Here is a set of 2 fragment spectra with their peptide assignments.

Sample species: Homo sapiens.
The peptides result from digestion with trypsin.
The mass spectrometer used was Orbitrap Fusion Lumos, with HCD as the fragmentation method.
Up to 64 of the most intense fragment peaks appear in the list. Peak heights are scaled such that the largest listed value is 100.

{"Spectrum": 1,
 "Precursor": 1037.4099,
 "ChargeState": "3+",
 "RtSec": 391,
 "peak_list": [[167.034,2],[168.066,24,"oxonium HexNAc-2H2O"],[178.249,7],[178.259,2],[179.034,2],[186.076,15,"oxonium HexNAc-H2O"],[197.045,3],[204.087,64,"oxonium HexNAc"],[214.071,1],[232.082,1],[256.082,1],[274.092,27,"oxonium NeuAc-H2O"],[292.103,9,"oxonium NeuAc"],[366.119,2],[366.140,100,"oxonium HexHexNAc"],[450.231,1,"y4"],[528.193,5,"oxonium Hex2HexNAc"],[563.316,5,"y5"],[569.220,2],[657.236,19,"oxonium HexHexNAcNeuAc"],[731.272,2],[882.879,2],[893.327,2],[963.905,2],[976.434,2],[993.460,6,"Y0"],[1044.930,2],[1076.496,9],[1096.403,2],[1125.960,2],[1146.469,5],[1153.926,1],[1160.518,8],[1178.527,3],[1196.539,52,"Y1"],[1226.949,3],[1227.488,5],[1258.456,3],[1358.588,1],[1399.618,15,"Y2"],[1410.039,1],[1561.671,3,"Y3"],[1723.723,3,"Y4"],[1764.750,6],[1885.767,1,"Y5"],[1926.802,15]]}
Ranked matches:
1. N(HexNAc5Hex5NeuAc1)NSDISSTR - highly likely, 90%
Error: -0.3 ppm | Observed mass: 3109.208 Da

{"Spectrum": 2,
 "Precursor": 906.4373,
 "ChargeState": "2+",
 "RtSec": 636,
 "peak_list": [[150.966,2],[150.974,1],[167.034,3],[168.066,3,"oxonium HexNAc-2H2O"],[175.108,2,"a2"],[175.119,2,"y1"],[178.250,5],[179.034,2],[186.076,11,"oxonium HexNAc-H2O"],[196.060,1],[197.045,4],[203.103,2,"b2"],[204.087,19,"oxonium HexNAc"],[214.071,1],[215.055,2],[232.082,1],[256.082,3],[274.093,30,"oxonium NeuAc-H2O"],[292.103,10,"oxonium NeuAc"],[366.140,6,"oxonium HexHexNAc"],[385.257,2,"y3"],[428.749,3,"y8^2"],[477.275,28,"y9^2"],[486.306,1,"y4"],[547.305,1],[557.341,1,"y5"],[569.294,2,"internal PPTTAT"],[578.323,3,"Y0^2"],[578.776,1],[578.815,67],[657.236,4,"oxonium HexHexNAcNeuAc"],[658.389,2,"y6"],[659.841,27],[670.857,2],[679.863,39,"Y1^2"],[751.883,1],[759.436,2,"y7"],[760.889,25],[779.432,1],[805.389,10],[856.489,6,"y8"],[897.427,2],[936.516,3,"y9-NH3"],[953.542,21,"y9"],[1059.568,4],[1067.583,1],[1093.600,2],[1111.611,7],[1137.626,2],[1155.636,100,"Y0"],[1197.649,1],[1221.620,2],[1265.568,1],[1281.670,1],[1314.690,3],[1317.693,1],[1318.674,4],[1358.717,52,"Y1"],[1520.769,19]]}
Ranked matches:
1. TTPPTTATPIR and O-linked sugar of composition HexNAc1Hex1NeuAc1 (+656.228 Da), position not fixed by the fragments - highly likely, 90%
Observed mass: 1810.860 Da